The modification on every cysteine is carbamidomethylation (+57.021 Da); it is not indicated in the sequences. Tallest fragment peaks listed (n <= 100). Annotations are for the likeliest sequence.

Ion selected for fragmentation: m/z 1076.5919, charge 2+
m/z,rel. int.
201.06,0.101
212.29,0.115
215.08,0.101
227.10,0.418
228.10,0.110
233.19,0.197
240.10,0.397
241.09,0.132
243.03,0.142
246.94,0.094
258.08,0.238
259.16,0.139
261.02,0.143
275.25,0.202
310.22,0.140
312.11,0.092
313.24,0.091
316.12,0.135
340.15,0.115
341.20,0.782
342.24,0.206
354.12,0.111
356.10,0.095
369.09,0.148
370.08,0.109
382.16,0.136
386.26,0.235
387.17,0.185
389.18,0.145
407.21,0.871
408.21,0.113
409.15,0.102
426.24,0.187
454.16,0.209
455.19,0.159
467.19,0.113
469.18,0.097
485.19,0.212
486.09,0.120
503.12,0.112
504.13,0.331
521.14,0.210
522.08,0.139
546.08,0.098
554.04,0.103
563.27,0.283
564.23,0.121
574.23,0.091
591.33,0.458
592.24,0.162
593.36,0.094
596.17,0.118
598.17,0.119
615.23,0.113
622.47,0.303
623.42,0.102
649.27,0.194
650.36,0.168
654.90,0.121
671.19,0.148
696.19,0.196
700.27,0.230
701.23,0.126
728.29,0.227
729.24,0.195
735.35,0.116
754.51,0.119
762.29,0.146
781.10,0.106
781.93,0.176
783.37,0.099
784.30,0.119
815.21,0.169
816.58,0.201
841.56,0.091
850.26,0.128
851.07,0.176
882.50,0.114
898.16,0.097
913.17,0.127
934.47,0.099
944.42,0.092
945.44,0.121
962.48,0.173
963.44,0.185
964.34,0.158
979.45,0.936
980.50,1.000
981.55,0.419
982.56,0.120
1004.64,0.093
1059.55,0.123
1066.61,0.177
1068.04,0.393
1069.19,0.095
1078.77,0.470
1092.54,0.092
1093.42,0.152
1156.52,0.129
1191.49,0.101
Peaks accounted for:
- b(2), 227.10
- y(2), 310.22
- b(3), 341.20
- y(3)-H2O, 389.18
- y(3), 407.21
- y(3) isotope, 408.21
- a(4), 426.24
- b(4), 454.16
- y(4), 521.14
- y(5)-H2O or b(5)-NH3, 574.23
- b(5), 591.33
- y(5), 592.24
- b(11) 2+, 622.47
- y(6), 649.27
- b(6), 728.29
- y(7), 762.29
- a(8), 934.47
- b(8)-H2O, 944.42
- b(8)-NH3, 945.44
- b(8), 962.48
- y(9)-NH3 or y(17) 2+, 963.44
- y(9), 980.50
- y(9) isotope, 981.55
First choice: IINIHHSFLPAFIGANPYK
Assignment confidence: confident, 98%
Modifications: none
Elemental formula: C104H154N26O24
Monoisotopic mass: 2151.1629 Da
Intensity explained: 35%
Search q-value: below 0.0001
From protein: Formyltetrahydrofolate deformylase (purU, O34990)
Location: 204-222
Precursor neutral mass: 2151.169 Da

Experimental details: Sample species: Bacillus subtilis subsp. subtilis NCIB 3610 = ATCC 6051 = DSM 10. Recorded for this sample: strain: NCIB 3610; material: pellicle biofilm cells; time: 28 h. The sample was digested using trypsin. Fragmented by HCD. Expect fragment mass errors of up to 0.5 m/z.